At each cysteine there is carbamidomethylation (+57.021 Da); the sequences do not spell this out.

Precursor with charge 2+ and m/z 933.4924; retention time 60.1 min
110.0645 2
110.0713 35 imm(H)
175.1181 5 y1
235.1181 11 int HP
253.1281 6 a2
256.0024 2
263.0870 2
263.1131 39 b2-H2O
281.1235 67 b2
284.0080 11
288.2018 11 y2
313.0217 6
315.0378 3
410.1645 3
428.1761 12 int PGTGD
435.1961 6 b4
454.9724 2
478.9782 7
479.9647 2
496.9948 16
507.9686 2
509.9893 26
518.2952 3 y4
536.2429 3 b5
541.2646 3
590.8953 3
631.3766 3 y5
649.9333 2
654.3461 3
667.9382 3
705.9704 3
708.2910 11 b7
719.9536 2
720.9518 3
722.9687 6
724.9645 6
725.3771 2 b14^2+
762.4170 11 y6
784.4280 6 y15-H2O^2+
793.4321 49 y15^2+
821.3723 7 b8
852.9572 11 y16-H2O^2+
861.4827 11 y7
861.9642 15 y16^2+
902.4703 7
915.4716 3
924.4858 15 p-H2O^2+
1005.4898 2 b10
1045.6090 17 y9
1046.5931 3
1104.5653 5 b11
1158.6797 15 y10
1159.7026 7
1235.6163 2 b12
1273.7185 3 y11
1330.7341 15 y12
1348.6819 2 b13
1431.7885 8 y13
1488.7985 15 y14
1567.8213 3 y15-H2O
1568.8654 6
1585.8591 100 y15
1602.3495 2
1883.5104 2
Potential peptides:
#1 [Acetyl]-THPGTGDIIAVMITELR, probability 99%
Modifications: acetylation on the N-terminus
Precursor error: -0.8 ppm
Matched intensity: 78%
Cleavages seen: 15 of 16
Source protein: E3 ubiquitin-protein ligase RNF130 (RNF130, Q86XS8)
Location: 145-161
Protein's organism: Homo sapiens
Precursor neutral mass: 1864.970 Da

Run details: This sample is of Homo sapiens origin. The data were collected using HCD fragmentation.